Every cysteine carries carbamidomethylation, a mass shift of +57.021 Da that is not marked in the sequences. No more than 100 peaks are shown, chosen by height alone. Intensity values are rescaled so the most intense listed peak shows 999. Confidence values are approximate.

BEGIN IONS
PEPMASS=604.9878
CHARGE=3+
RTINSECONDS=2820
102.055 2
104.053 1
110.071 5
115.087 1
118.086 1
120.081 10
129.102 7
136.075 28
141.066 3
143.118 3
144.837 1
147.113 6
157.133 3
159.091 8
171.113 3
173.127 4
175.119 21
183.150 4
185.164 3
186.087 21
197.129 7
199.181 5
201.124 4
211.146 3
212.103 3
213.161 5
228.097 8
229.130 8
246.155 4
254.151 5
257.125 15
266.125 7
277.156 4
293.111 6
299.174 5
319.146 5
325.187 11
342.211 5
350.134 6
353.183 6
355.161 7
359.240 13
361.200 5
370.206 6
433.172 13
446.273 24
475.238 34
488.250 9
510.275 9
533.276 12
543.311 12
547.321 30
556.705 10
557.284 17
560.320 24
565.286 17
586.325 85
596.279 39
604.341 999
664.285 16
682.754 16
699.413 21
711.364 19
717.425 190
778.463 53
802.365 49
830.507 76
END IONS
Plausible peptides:
#1 ANALYEGTYLLGTSIAR, probability 99%
Modifications: none; Formula: C81H129N21O26; Theoretical neutral mass: 1811.9418 Da; Precursor error: -0.1 ppm; Matched intensity: 31%; Protein: argininosuccinate synthase (PPAR00522_LOCUS6991, A0A7S0YDN8); Residues whose order the peaks leave open: A1-N2, E6-Y9, L11-G12
Peak identities:
mz,ion
102.06,imm(E)
136.08,imm(Y)
143.12,int. LG-CO
171.11,int. LG
173.13,int. SI-CO
175.12,y1
186.09,b2
201.12,int. SI
229.13,a3
246.16,y2
257.13,b3
277.16,int. LY
293.11,int. YE
299.17,int. NAL
342.21,y3-NH3
350.13,int. YEG
353.18,b4-NH3
359.24,y3
370.21,b4
446.27,y4
533.28,b5
547.32,y5
586.33,y6-H2O
699.41,y7-H2O
717.43,y7
802.37,b8-H2O
830.51,y8

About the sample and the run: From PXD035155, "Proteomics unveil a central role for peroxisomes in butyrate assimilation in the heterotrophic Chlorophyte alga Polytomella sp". The biological source of the sample is Polytomella sp. SAG 198.80. Sample conditions: strain: SAG 198.80; material: cells; medium: HBP medium with butyrate (1 gC/L); time: exponential growth phase. The protease here was trypsin. Instrument = Q Exactive HF.